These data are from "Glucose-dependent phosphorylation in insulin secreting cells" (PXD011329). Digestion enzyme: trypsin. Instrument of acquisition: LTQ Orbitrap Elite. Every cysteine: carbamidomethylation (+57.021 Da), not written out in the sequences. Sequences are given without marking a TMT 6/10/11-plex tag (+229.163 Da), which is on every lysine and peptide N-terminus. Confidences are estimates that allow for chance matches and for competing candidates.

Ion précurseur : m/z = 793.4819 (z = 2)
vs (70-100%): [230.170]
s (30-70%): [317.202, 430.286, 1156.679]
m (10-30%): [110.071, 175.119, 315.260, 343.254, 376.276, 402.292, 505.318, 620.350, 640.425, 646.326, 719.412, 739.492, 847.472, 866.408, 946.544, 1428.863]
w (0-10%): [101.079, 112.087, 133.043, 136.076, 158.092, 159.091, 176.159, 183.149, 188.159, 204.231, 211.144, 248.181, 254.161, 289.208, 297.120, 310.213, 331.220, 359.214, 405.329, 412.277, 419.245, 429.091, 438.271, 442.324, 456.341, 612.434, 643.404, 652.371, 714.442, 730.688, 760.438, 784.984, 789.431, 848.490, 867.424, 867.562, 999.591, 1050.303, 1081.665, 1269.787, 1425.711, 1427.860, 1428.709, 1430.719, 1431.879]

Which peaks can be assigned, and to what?
183.149 → internal LP-CO
211.144 → internal LP
230.170 → whole tag
289.208 → a(1)
310.213 → internal PLV
317.202 → b(1)
376.276 → y(1)
402.292 → a(2)
412.277 → b(2)-H2O
430.286 → b(2)
438.271 → internal PLVQ
505.318 → y(2)
612.434 → a(4)
620.350 → y(3)
640.425 → b(4)
652.371 → internal PLVQVD
719.412 → y(4)
739.492 → b(5)
847.472 → y(5)
867.562 → b(6)
946.544 → y(6)
1156.679 → y(8)

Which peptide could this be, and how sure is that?
SLPLVQVDEK
Probability: 99%

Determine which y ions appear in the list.
y1, y2, y3, y4, y5, y6 and y8.